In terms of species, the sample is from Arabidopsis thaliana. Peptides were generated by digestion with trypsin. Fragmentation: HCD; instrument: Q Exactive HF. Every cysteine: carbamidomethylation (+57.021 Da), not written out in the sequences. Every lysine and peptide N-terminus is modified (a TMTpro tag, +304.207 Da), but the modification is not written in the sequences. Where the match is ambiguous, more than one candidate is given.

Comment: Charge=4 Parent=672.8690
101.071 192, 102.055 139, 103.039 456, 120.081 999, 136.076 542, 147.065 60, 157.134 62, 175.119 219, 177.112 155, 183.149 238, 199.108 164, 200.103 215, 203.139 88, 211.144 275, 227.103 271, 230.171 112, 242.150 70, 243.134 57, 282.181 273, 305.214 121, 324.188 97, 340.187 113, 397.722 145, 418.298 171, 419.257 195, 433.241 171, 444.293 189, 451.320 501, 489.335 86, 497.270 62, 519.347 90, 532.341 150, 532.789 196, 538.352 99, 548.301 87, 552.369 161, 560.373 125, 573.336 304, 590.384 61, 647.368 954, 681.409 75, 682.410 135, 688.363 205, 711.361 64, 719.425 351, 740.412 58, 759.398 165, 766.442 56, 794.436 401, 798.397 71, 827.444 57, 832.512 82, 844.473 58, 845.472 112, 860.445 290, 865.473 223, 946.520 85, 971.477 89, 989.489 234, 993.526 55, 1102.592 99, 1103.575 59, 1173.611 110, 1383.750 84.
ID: NIDFAQAAGLPLAIETADEGLVR
ID confidence: very high
Also possible: none found
Mods: only the fixed ones; Calculated monoisotopic mass: 2687.4455 Da; Precursor mass error: +0.5 ppm; Explained intensity: 55%; Bond coverage: 15 of 22; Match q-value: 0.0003; Precursor neutral mass: 2687.447 Da; Residues the ladder does not order: A7-L10, P11-L12, A13-I14, G20-V22
Fragment assignments:
imm(Q) 101.071
imm(E) 102.055
imm(F) 120.081
y1 175.119
int(LP-CO) 183.149
int(AQ) 200.103
int(LP) 211.144
int(AGL) 242.150
int(IE) 243.134
int(PLA) 282.181
intact tag 305.214
b1 419.257
y4 444.293
b2 532.341
y5 573.336
b3 647.368
y6 688.363
y14-NH3(2+) 740.412
y7 759.398
a4 766.442
b4 794.436
y8 860.445
b5 865.473
y9-H2O 971.477
y9 989.489
b6 993.526
y11 1173.611
y13 1383.750
Probably co-isolated: ITAELQAASSSDSK/3 at m/z 672.71, with y1 451.320, b2 519.347, y2 538.352, b3 590.384, b4 719.425, y5 827.444, b5 832.512